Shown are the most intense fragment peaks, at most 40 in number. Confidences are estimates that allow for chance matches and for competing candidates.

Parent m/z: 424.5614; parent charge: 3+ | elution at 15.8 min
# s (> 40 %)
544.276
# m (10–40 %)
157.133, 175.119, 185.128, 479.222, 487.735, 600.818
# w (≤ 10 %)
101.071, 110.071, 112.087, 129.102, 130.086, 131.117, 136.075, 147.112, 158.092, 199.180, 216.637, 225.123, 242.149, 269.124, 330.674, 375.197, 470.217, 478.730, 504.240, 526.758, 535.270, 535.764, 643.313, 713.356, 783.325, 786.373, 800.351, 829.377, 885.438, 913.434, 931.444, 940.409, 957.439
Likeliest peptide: ALLQGEREAER
Probability correct: 0.99
Modified residues: none; Chemical formula: C52H90N18O19; Precursor mass error: -0.5 ppm; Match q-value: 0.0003; Protein: Pleckstrin homology-like domain family B member 1 (PHLDB1, Q86UU1); Protein positions: 753-763; Species: Homo sapiens; Precursor neutral mass: 1270.662 Da; Order not shown by the fragments: Q4-E6, A9-E10
Identified fragments: 544.276 = y9(2+); 157.133 = a2; 487.735 = y8(2+); 600.818 = y10(2+); 175.119 = y1; 185.128 = b2; 479.222 = y8-NH3(2+); 829.377 = y7-NH3; 478.730 = y8-H2O(2+); 330.674 = y5(2+); 375.197 = y3; 242.149 = internal-LQ; 504.240 = y4; 535.764 = y9-NH3(2+); 957.439 = y8-NH3; 158.092 = y1-NH3; 535.270 = y9-H2O(2+); 101.071 = Imm-Q; 112.087 = Imm-R-NH3; 643.313 = y5-NH3

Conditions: Material from Homo sapiens was analysed. The sample: material: right atrium biopsy; clinical group: mitral valve regurgitation; fraction: 12. For digestion, trypsin was used. Acquisition details: instrument Q Exactive, fragmentation HCD.